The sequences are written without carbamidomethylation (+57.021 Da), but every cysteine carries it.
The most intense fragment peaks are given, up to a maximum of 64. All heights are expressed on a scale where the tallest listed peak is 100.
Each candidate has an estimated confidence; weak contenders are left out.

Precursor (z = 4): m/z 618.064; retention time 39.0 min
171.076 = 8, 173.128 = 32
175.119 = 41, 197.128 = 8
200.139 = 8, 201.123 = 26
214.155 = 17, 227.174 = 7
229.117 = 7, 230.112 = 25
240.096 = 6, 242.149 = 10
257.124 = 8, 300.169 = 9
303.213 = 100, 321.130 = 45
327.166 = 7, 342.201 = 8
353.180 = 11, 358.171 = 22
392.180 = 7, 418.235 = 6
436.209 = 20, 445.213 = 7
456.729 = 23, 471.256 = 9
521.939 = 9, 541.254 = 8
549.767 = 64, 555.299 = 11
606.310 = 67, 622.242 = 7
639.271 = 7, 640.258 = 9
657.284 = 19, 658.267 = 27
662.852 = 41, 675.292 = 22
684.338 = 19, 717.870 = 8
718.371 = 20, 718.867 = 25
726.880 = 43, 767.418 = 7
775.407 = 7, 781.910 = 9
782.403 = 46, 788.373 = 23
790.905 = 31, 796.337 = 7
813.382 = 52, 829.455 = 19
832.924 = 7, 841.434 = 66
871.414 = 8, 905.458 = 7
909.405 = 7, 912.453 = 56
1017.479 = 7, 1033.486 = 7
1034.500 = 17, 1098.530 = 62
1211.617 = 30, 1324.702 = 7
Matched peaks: 175.12 y1 +R | 303.21 y2 +K | 418.24 y3 +D | 555.30 y4 +H | 684.34 y5 +E | 813.38 y6 +E | 912.45 y7 +V | 456.73 y7++ | 1098.53 y8 +W | 549.77 y8++ | 1211.62 y9 +I | 606.31 y9++ | 1324.70 y10 +I | 662.85 y10++ | 726.88 y11++ +Q | 790.91 y12++ +Q | 841.43 y13++ +T | 675.29 b7 | 788.37 b8 +I | 1017.48 b10 +TQ | 541.25 y8-NH3++ | 717.87 y11-H2O++ | 718.37 y11-NH3++ | 781.91 y12-H2O++ | 782.40 y12-NH3++ | 832.92 y13-NH3++ | 327.17 b4-H2O | 657.28 b7-H2O | 658.27 b7-NH3 | 871.41 b9-H2O | 201.12 internal VE-CO | 214.16 internal QI-CO | 227.17 internal II | 229.12 internal VE | 230.11 internal TQ | 242.15 internal QI | 257.12 internal QQ | 300.17 internal IW | 358.17 internal TQQ | 471.26 internal ITQQ | 718.87 y11-NH3++ isotope
Best match: VGSTSENITQQIIWVEEHDKR
Confidence: 0.99
Formula: C106H169N31O37 | Monoisotopic mass: 2468.2296 Da | Bond coverage: 14 of 20 | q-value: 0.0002

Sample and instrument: Sample conditions: material: salivary glands (mature females); extract: soluble protein, trypsin digest. The proteins underwent trypsin digestion. Mass spectrometer used: Q Exactive Plus.